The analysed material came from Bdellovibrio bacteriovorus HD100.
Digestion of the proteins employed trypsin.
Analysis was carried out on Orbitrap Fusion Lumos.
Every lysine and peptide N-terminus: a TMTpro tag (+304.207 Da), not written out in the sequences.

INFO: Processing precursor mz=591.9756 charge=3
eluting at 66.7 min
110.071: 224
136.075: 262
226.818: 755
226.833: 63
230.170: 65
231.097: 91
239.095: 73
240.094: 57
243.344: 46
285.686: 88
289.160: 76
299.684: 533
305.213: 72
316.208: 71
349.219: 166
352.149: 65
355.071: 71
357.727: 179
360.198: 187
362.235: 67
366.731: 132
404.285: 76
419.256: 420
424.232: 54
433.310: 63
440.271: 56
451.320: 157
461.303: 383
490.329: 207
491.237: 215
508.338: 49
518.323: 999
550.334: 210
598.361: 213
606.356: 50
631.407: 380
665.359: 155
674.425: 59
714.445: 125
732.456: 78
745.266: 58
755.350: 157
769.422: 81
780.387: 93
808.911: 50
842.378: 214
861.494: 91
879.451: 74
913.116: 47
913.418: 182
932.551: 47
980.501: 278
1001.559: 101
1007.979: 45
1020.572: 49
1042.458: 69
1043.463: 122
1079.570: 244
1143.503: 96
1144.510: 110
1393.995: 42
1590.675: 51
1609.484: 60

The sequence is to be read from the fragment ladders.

Neutral precursor mass: 1772.905 Da, from m/z 591.9756 at charge 3+.

Beginning at water plus a proton (19.018), read the y ions from the C-terminus:
y? 289.160: +270.142 = a gap (could be N + R, in either order)
y? 360.198: +71.038 = A
y? 491.237: +131.039 = M
y? 755.350: +264.113 = a gap (could be T + Y, in either order)
y? 842.378: +87.028 = S
y? 913.418: +71.040 = A
y? 1042.458: +129.040 = E
y? 1143.503: +101.045 = T
Subtracting the last y ion from MH+: 630.41 = a gap, not read here

From the N-terminus, the b series, with one proton (1.007) as its origin:
b1 419.256: +418.249 = N with the terminal +304.21
b2 518.323: +99.067 = V
b3 631.407: +113.084 = L/I
b4 732.456: +101.049 = T
b5 861.494: +129.038 = E

Combined: NVLTEAS[264.113 Da]MA[270.142 Da]. These steps give only the mass of each gap. Read L as L or I.

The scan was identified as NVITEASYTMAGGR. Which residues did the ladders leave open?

Gap 264.113 -> YT (264.111)
Gap 270.142 -> GGR (270.144)
Its calculated mass is 1772.905 Da, and the precursor gives 1772.905.

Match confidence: 0.99
Matched peaks:
- imm Y, 136.075
- internal TE, 231.097
- y3+, 289.160
- cleaved tag, 305.213
- internal SYT, 352.149
- y4+, 360.198
- b1+, 419.256
- a2+, 490.329
- y5+, 491.237
- b2+, 518.323
- b3+, 631.407
- b4-H2O+, 714.445
- b4+, 732.456
- y7+, 755.350
- y8+, 842.378
- b5+, 861.494
- y9+, 913.418
- b7-H2O+, 1001.559
- y10+, 1042.458
- y11+, 1143.503
- y11+ iso1, 1144.510